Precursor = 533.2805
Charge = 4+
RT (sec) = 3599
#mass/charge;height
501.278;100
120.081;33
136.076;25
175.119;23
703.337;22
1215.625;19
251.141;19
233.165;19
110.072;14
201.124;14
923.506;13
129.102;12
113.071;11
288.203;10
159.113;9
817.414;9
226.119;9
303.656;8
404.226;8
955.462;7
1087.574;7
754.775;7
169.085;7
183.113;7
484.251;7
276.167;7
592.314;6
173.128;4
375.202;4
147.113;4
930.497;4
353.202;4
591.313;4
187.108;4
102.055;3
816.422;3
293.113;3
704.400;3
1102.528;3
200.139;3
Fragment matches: 102.055 immonium E | 110.072 immonium H | 120.081 immonium F | 136.076 immonium Y | 173.128 internal-LS-28 | 175.119 y_1 | 183.113 internal-LS-18 | 201.124 internal-LS | 226.119 internal-PQ | 233.165 a_2 | 251.141 y_4^2 | 276.167 y_2 | 293.113 internal-YE | 375.202 b_3 | 404.226 y_3 | 484.251 y_4-17 | 501.278 y_4 | 703.337 y_6 | 816.422 y_7 | 923.506 b_8 | 1215.625 b_10
Top candidate: LFNLVHQAYEVLSDPQTR, 99%
Modifications: none | Theoretical neutral mass: 2129.0906 Da | Precursor mass error: +1.1 ppm | Intensity explained: 74% | Bonds covered: 9 of 17 | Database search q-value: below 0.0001 | Taxon: Homo sapiens | Observed mass: 2129.093 Da | Residues whose order the peaks leave open: L1-N3, L4-A8, Y9-E10, S13-D14

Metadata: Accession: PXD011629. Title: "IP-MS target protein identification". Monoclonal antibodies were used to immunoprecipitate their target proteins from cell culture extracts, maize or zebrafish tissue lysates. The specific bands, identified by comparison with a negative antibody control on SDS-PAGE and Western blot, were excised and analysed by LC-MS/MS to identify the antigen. Sample conditions: material: SDS-PAGE gel band of immunoprecipitate; treatment: immunoprecipitation with monoclonal antibody; extract: antibody pull-down, in-gel digest. The proteins had been digested by trypsin. Ions fragmented via HCD.